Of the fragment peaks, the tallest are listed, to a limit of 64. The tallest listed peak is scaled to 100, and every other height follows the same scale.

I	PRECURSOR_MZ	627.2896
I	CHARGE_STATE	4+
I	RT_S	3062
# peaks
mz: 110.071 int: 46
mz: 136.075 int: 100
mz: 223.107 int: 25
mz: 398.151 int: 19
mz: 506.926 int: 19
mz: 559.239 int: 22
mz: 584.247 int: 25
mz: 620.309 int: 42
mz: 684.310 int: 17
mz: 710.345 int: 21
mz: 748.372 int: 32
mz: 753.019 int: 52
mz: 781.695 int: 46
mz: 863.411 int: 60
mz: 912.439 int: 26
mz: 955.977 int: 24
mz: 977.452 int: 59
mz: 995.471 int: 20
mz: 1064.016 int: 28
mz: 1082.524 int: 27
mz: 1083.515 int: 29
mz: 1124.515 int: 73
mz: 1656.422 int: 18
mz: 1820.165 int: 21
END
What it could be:
1. YSEDTADRPPLHFNDQSGFGPR (probable, 90%)
Modifications: none; Elemental formula: C109H156N32O37; Theoretical neutral mass: 2505.1309 Da; From protein: Cytochrome P450 2D4 (Cyp2d4, Q64680); Organism: Rattus norvegicus; Neutral mass: 2505.129 Da; Stretches of unproven order: S2-E3, D4-T5, A6-H12, S17-R22
Peaks accounted for: 620.309 is y6, 748.372 is y7, 863.411 is y8, 977.452 is y9, 1124.515 is y10, 955.977 is y17^2, 1064.016 is y19^2, 781.695 is y21^3, 223.107 is a2, 110.071 is imm(H), 136.075 is imm(Y)

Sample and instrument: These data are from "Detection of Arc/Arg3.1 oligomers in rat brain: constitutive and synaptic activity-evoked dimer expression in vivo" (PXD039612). The material is from Rattus norvegicus. The peptides result from digestion with trypsin. MS instrument: Orbitrap Exploris 480 | fragmentation: HCD.